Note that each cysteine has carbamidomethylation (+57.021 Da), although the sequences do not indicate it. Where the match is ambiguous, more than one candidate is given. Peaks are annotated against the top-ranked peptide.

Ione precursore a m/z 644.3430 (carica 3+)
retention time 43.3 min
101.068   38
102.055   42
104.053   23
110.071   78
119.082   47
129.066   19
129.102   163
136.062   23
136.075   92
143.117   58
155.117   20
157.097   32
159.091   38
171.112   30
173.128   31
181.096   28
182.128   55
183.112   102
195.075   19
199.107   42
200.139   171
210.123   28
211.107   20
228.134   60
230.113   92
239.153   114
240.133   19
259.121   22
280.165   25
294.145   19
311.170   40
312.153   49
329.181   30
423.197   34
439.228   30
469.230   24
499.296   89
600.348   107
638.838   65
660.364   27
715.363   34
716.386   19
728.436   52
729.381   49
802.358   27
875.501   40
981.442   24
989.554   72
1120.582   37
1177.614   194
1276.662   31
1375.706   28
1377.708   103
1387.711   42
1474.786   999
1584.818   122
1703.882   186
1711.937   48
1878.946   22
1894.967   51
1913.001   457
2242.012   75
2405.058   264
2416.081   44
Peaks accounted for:
* 499.296 = y5
* 600.348 = y6
* 728.436 = y7
* 875.501 = y8
* 989.554 = y9
* 1120.582 = y10
* 1177.614 = y11
* 1276.662 = y12
* 638.838 = y12(2+)
* 1377.708 = y13
* 1474.786 = y14
* 1703.882 = y16
* 228.134 = b2
* 329.181 = b3
* 171.112 = y2-18
* 729.381 = y14-17(2+)
* 1584.818 = y15-18
* 210.123 = b2-18
* 211.107 = b2-17
* 311.170 = b3-18
* 312.153 = b3-17
* 439.228 = b4-18
* 200.139 = a2
* 129.066 = int(GA)
* 129.102 = int(VG-28)
* 157.097 = int(VG)
* 181.096 = int(PT-18)
* 199.107 = int(PT)
* 230.113 = int(TQ)
* 104.053 = imm M
Call: QVTQPTVGMNFKTPRGAV
Assignment confidence: 99%
Not ruled out: -

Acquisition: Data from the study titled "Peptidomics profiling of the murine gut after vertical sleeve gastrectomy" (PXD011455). This sample is of Mus musculus origin. Sample conditions: extract: 80% acetonitrile supernatant, HLB solid phase extraction, reduced and alkylated peptides. Proteolytic digestion was not part of the sample preparation. Measurements were performed with Q Exactive as the instrument.